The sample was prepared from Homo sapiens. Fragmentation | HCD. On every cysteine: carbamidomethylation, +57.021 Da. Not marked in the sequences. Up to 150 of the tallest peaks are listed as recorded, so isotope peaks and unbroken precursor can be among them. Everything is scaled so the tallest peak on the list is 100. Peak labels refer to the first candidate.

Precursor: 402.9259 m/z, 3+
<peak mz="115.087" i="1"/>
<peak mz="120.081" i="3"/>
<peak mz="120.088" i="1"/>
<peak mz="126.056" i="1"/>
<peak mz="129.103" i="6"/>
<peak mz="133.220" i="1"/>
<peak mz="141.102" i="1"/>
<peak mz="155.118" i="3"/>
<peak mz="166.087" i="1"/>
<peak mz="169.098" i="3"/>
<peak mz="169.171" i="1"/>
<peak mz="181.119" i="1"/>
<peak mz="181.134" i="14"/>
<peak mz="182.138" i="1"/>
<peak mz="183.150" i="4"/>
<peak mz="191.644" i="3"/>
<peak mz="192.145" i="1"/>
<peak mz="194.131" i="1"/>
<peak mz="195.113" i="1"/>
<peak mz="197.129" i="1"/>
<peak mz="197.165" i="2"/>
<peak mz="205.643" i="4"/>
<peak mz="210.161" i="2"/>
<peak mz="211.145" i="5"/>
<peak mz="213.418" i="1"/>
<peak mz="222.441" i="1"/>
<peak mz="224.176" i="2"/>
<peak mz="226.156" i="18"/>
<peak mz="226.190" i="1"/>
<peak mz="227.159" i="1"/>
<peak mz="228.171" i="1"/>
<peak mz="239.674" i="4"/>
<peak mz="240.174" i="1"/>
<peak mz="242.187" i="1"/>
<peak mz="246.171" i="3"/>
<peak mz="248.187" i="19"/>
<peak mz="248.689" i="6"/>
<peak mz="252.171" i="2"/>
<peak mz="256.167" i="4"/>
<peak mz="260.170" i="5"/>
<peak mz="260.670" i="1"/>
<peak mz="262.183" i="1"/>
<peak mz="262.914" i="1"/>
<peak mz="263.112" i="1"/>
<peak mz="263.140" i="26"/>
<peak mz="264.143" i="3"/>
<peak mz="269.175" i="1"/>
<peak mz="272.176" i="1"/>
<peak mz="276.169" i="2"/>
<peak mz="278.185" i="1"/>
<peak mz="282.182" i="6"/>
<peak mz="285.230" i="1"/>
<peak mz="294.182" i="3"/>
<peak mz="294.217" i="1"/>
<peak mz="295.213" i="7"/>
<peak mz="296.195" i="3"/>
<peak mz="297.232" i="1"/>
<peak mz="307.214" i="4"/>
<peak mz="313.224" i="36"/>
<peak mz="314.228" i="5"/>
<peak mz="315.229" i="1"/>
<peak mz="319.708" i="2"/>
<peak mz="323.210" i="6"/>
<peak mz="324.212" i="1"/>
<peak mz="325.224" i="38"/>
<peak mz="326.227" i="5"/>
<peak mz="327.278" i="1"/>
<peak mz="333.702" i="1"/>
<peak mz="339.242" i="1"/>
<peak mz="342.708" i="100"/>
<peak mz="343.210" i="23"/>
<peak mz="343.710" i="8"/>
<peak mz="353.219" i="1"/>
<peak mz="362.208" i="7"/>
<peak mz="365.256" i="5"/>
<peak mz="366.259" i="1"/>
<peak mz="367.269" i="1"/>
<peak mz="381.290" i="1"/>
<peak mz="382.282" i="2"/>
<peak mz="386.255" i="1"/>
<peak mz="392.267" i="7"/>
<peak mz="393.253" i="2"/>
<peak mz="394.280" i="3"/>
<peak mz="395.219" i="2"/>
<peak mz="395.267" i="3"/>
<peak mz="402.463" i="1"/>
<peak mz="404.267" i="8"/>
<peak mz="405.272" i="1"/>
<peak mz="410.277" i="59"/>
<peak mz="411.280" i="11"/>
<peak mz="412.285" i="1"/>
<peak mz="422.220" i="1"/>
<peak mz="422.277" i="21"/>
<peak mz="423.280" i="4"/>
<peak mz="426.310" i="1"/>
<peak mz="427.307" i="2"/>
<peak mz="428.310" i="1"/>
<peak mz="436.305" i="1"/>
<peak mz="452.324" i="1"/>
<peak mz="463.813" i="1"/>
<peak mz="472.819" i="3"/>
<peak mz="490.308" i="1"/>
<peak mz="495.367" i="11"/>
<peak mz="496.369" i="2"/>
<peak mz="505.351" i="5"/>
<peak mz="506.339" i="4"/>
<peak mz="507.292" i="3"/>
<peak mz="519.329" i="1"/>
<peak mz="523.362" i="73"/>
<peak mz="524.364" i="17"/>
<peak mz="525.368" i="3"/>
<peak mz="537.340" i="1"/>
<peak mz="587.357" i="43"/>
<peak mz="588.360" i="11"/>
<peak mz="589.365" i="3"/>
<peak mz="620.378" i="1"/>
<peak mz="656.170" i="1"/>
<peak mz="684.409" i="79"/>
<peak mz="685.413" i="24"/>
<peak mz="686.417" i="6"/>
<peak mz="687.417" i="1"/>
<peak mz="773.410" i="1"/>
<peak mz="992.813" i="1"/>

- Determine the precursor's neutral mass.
  With 1.00728 as the proton mass, (m/z − 1.00728) × 3 = 1205.756 Da.

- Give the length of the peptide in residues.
  11 amino acid residues.

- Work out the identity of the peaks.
  120.081 immonium F
141.102 int(AP-CO)
166.087 y1
169.098 int(AP)
183.150 int(PI-CO)
195.113 int(PP)
197.129 b4-NH3++
205.643 b4++
211.145 int(PI)
224.176 b2-H2O
226.156 int(PK)
227.159 int(PK) iso1
228.171 int(KV)
242.187 b2
262.183 b5++
263.140 y2
264.143 y2 iso1
282.182 int(LAP)
285.230 a3
294.182 y5++
295.213 b3-H2O
296.195 b3-NH3
313.224 b3
314.228 b3 iso1
315.229 b3 iso2
323.210 int(PPK)
324.212 int(PPK) iso1
325.224 int(PKV)
326.227 int(PKV) iso1
342.708 y6++
343.210 y6++ iso1
343.710 y6++ iso2
362.208 y3
382.282 a4
392.267 b4-H2O
393.253 b4-NH3
395.267 int(LAPI)
410.277 b4
411.280 b4 iso1
412.285 b4 iso2
422.277 int(PPKV)
423.280 int(PPKV) iso1
463.813 b9-H2O++
472.819 b9++
490.308 y4
495.367 a5
496.369 a5 iso1
505.351 b5-H2O
506.339 b5-NH3
519.329 int(PPKVP)
523.362 b5
524.364 b5 iso1
525.368 b5 iso2
587.357 y5
588.360 y5 iso1
589.365 y5 iso2
684.409 y6
685.413 y6 iso1
686.417 y6 iso2
687.417 y6 iso3

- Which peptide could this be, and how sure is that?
  KLAPIPPKVPF
P(correct): 0.99

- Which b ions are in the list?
  b2, b3, b4, b5 and b9.

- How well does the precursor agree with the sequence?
  The m/z should be 402.9251 in theory, so the error is +1.9 ppm.